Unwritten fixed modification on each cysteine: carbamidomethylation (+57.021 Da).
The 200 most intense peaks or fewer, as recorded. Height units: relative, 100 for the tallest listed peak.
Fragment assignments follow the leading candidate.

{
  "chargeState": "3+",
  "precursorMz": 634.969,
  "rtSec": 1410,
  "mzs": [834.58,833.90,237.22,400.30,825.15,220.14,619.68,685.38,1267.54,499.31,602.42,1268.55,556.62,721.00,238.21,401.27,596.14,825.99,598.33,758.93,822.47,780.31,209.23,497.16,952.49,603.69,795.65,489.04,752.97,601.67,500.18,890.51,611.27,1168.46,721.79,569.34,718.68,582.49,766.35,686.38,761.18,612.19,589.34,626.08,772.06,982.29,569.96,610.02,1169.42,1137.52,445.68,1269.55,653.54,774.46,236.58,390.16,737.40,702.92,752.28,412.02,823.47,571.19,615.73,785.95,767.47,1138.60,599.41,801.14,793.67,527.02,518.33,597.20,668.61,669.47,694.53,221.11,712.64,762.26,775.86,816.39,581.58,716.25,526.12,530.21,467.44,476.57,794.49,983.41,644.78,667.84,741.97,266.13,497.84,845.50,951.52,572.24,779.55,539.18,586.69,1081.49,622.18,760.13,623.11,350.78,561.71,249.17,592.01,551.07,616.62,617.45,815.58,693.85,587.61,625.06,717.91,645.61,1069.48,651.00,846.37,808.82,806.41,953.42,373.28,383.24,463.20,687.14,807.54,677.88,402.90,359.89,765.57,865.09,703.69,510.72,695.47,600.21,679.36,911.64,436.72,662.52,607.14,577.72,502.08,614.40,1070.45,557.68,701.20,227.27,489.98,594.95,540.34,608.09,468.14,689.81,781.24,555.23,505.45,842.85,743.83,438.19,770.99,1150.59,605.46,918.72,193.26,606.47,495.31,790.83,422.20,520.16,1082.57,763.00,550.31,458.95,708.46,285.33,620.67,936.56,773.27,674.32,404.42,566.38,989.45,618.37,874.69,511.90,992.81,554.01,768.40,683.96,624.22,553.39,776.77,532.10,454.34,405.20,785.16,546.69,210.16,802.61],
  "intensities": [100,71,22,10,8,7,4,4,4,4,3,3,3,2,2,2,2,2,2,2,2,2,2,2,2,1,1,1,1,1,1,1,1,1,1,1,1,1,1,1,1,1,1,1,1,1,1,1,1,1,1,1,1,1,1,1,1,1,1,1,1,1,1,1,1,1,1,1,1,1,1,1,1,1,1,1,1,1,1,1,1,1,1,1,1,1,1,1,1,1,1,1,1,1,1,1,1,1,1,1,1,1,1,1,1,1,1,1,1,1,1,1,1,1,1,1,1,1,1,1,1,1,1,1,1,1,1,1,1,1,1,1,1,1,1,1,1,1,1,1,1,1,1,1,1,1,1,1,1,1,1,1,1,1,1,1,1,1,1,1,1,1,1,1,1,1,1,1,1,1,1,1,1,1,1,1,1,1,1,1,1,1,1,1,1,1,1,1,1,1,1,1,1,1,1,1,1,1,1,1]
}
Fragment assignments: 400.30 -> y3; 499.31 -> y4; 685.38 -> y6; 721.00 -> y13²⁺; 833.90 -> y15²⁺; 556.62 -> y15³⁺; 237.22 -> b2; 825.15 -> y15-H2O²⁺; 220.14 -> b2-NH3; 401.27 -> y3 13C; 500.18 -> y4 13C; 686.38 -> y6 13C
Top candidate: VHPESSEGEEHSVVPQR - 99%
Monoisotopic mass: 1901.8868 Da; Share of listed intensity explained: 37%; Backbone bonds with an ion: 5 of 16; Protein's organism: Mus musculus; Precursor neutral mass: 1901.885 Da; Order taken from the database: V1-H2, P3-E4, S5-H11, S12-V13, P15-R17

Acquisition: Species of origin: Mus musculus. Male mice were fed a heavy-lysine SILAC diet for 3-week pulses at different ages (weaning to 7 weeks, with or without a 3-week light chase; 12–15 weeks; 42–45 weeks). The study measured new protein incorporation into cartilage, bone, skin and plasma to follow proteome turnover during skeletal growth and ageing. Recorded for this sample: treatment: pulsed SILAC heavy lysine diet. Protease used: trypsin. The experiment used CID for fragmentation. Fragment tolerance: 0.5 m/z.